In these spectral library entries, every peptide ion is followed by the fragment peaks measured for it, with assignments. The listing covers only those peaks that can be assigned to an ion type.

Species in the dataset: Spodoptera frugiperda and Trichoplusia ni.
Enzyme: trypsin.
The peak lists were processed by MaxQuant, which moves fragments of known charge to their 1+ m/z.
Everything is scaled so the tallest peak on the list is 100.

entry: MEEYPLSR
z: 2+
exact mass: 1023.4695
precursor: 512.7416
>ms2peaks
136.076 <67> <imm Y>
173.129 <32> <internal LS-CO>
175.119 <50> <y1>
201.123 <25> <internal LS>
233.095 <81> <a2>
236.648 <17> <y4^2>
259.092 <14> <internal EE>
261.091 <67> <b2>
262.151 <21> <y2>
362.135 <22> <a3>
390.132 <21> <b3>
455.261 <23> <y4-NH3>
472.288 <100> <y4>
635.351 <56> <y5>
764.394 <69> <y6>
893.435 <36> <y7>
Probability correct: 0.99